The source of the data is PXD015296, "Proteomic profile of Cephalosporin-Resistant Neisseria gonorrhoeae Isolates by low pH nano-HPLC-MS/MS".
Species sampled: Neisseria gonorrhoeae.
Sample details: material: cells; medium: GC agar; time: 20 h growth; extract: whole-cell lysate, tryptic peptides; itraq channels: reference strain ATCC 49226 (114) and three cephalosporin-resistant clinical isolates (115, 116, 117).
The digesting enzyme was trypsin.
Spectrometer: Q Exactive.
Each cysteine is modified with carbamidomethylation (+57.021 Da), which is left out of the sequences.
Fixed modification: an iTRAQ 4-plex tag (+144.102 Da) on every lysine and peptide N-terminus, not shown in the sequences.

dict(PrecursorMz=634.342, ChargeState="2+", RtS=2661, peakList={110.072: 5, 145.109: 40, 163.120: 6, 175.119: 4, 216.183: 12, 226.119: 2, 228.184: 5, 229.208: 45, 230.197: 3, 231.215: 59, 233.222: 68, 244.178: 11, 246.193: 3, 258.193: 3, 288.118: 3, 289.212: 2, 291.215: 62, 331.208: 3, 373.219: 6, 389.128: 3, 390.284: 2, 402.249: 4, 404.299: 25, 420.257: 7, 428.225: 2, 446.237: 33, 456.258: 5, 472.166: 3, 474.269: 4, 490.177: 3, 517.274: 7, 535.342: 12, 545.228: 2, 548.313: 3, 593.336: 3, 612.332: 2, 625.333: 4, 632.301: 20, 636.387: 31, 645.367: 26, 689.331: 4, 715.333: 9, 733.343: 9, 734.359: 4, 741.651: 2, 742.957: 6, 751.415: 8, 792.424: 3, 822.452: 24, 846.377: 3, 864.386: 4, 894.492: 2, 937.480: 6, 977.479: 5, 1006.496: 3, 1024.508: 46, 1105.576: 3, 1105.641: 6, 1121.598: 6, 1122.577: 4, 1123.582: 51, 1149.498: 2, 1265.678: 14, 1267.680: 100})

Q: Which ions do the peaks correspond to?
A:
  291.215 y1
  404.299 y2
  535.342 y3
  636.387 y4
  751.415 y5
  822.452 y6
  937.480 y7
  1024.508 y8
  244.178 b1
  331.208 b2
  446.237 b3
  517.274 b4
  632.301 b5
  733.343 b6
  864.386 b7
  977.479 b8
  1006.496 y8-18
  428.225 b3-18
  715.333 b6-18
  846.377 b7-18
  216.183 a1
  625.333 precursor-18^2
  1267.680 precursor
  288.118 int. ADT
  389.128 int. SDAD
  145.109 intact tag

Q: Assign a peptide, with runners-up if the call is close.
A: VSDADTMLK (near certain)